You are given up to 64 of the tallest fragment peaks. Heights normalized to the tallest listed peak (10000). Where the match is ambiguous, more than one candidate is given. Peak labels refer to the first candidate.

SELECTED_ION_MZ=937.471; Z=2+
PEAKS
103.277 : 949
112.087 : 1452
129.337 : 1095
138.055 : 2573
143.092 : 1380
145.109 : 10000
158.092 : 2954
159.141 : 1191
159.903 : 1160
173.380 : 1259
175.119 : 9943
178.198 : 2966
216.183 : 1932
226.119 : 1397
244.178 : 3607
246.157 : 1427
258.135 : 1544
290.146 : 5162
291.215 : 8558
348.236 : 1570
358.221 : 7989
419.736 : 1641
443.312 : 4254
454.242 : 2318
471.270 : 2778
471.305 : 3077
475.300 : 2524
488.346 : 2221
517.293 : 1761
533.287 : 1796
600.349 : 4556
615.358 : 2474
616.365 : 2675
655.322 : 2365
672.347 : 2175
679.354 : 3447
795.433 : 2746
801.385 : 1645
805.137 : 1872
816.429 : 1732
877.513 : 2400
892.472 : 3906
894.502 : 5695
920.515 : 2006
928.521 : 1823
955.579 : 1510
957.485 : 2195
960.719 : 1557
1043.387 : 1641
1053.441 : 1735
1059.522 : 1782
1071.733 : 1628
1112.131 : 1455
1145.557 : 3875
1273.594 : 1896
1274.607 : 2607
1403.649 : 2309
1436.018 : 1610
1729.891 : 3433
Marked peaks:
- 175.119: y1 +R
- 246.157: y2 +A
- 471.270: y5 +PAG
- 672.347: y7 +NS
- 801.385: y8 +E
- 957.485: y10 +GV
- 1145.557: y12 +ST
- 1274.607: y13 +E
- 244.178: b1 +(itraq4)-V
- 358.221: b2 +N
- 471.305: b3 +L
- 600.349: b4 +E
- 816.429: b6 +ES
- 158.092: y1-NH3
- 454.242: y5-NH3
- 655.322: y7-NH3
- 216.183: a1
- 443.312: a3
- 226.119: int. PAG
- 112.087: imm(R-NH3)
- 145.109: cleaved tag
Top candidate: (itraq4)-VNLEESTGVENSPAGAR
Confidence: 0.99
Share of listed intensity explained: 46%; Bond coverage: 12 of 16; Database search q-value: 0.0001; Source protein: Sec1 family domain-containing protein 1 (Scfd1, Q8BRF7)

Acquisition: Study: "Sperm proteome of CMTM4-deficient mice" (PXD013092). The analysed material came from Mus musculus. Sample details: material: sperm; itraq mix: Cmtm4 knockout and wild type. The proteins underwent trypsin digestion. Instrument = Q Exactive.